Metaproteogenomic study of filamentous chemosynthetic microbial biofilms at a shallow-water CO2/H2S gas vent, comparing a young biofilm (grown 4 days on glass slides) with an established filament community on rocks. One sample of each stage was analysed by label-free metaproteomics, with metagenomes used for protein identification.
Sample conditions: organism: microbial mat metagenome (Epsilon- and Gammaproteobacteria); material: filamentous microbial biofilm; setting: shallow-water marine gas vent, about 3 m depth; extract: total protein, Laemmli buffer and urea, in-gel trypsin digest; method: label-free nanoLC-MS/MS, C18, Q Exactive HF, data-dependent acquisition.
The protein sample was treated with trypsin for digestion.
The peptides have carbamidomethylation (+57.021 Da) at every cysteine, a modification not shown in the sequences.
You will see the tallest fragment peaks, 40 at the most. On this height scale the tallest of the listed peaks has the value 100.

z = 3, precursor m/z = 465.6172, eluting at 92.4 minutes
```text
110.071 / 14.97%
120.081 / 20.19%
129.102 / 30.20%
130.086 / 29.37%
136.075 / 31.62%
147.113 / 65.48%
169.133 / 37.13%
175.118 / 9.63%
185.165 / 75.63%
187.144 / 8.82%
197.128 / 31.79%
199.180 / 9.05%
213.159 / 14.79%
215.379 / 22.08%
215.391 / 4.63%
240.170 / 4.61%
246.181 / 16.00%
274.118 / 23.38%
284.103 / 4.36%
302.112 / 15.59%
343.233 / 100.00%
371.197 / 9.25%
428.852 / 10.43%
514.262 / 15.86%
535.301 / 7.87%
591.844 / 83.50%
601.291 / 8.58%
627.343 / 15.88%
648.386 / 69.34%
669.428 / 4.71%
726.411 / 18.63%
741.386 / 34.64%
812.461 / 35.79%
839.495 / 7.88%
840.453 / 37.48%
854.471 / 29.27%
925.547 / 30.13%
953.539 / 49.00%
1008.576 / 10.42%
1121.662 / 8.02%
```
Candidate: VLIREDLNVPVK 99%
Molecular formula: C63H111N17O18 | Precursor mass error: +0.3 ppm | Explained intensity: 65% | Cleavages seen: 9 of 11 | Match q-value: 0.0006 | Precursor neutral mass: 1393.830 Da | Order taken from the database: R4-D6
Fragment annotation: 129.102 y1-18; 130.086 y1-17; 147.113 y1; 169.133 int. VP-28; 185.165 a2; 197.128 int. VP; 213.159 b2; 246.181 y2; 343.233 y3; 514.262 int. IRED; 535.301 y9^2+; 591.844 y10^2+; 648.386 y11^2+; 669.428 y6; 726.411 b6; 839.495 b7; 925.547 a8; 953.539 b8